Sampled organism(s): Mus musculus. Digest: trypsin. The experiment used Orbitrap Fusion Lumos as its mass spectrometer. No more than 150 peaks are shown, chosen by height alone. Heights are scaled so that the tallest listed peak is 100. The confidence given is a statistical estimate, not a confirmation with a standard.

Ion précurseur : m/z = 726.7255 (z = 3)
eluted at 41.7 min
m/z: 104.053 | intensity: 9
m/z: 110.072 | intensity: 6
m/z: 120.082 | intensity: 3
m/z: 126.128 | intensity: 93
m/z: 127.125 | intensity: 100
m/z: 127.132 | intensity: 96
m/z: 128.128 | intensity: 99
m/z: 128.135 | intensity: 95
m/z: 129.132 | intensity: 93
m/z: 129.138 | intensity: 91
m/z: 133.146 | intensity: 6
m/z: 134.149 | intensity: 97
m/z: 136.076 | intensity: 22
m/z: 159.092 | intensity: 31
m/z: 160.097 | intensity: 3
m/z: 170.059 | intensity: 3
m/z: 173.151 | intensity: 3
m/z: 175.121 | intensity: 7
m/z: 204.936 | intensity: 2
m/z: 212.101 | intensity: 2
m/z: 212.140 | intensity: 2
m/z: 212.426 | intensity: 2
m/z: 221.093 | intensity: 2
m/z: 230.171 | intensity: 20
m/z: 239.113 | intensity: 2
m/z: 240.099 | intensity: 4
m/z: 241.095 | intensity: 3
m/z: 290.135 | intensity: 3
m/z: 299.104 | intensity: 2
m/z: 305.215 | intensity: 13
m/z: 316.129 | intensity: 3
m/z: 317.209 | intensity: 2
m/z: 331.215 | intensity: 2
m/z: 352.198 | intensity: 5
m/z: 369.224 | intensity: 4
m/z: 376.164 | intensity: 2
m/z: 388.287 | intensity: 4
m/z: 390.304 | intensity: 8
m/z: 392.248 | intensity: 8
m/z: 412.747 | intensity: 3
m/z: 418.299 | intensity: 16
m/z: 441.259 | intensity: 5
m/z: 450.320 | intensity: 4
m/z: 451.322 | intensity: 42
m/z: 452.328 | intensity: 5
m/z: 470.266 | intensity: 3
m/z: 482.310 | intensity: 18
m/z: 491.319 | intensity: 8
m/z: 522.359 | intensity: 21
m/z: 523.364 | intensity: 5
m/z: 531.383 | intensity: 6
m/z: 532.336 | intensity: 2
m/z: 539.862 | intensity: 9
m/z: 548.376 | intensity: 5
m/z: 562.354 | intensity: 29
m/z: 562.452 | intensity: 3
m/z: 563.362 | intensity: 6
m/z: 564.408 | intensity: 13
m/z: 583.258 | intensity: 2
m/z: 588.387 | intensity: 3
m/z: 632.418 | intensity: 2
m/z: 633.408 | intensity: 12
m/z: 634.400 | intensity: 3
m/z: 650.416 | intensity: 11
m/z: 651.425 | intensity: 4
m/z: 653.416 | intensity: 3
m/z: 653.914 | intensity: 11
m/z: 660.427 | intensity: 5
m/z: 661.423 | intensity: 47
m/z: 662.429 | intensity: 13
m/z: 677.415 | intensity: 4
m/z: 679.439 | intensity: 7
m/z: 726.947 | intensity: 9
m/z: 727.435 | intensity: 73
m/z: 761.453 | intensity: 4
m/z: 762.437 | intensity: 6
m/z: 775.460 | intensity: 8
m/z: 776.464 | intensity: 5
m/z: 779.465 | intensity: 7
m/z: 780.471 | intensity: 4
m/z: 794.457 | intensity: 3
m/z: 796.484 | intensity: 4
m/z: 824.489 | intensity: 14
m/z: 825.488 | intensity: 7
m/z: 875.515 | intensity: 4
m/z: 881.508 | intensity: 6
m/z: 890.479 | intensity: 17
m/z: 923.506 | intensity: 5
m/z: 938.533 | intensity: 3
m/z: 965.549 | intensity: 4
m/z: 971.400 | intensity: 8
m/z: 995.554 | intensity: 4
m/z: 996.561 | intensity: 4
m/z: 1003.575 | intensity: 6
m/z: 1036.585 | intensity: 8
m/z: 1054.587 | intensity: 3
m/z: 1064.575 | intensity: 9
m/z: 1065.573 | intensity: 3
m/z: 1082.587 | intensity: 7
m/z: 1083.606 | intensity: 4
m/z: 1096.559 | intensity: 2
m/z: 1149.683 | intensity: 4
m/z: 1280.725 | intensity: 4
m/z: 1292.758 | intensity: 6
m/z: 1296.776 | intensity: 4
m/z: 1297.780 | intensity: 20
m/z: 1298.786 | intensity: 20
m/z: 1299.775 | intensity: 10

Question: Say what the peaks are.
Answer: {"451.322": "y1 +K[TMTpro]", "522.359": "y2 +A", "650.416": "y3 +Q", "779.465": "y4 +E", "965.549": "y5 +W", "392.248": "b1 +[TMTpro]-S", "491.319": "b2 +V", "562.354": "b3 +A", "661.423": "b4 +V", "824.489": "b5 +Y", "881.508": "b6 +G", "938.533": "b7 +G", "995.554": "b8 +G", "1082.587": "b9 +S", "761.453": "y4-H2O", "762.437": "y4-NH3", "1064.575": "b9-H2O", "1054.587": "a9", "221.093": "int(YG)", "316.129": "int(WE)", "104.053": "immonium M", "136.076": "immonium Y", "159.092": "immonium W", "305.215": "tag ion", "126.128": "reporter ion", "127.125": "reporter ion", "127.132": "reporter ion", "128.128": "reporter ion", "128.135": "reporter ion", "129.132": "reporter ion", "129.138": "reporter ion", "133.146": "reporter ion", "134.149": "reporter ion", "160.097": "immonium W iso1", "452.328": "y1 iso1", "523.364": "y2 iso1", "563.362": "b3 iso1", "651.425": "y3 iso1", "662.429": "b4 iso1", "780.471": "y4 iso1", "825.488": "b5 iso1", "996.561": "b8 iso1", "1065.573": "b9-H2O iso1"}

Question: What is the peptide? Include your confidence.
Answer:
- [TMTpro]-SVAVYGGGSMWEQAK[TMTpro] (almost certain)
Apparently also in the isolation window: [TMTpro]-ILEDDLK[TMTpro] (2+), giving b2 531.383, y2 564.408, b3 660.427, y3 679.439, b4 775.460, y4 794.457, b5 890.479, y5 923.506, y6 1036.585